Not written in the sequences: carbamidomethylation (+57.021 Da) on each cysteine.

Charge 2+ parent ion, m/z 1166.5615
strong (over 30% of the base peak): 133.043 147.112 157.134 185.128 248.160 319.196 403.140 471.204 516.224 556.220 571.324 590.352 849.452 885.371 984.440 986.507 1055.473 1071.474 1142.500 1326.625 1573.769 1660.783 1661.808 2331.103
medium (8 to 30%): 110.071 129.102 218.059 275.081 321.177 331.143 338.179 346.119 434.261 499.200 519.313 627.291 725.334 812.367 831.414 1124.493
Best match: LGCNAGVSPSFQQHCVASLATK, 0.99
Chemical formula: C98H158N30O32S2; Calculated mass: 2331.1100 Da; Precursor mass error: -0.7 ppm; Intensity explained: 60%; Bonds covered: 11 of 21; Measured neutral mass: 2331.108 Da
Peak annotations:
1573.769 y14
986.507 y9
849.452 y8
248.160 y2
185.128 int(LA)
556.220 b6-NH3
319.196 y3
133.043 immonium C(cam)
590.352 y6
157.134 int(LA-CO)
516.224 b5
403.140 int(GCNA)
147.112 y1
1660.783 y15
519.313 y5
129.102 y1-H2O
331.143 b3
275.081 int(CN)
110.071 immonium H
218.059 int(GC)
725.334 int(PSFQQH)
499.200 b5-NH3
346.119 int(CNA)

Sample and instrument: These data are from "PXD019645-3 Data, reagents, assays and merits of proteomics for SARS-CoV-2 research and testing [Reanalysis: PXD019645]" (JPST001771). The sample: material: cells. The sample was digested using trypsin. Measured on Orbitrap Fusion Lumos.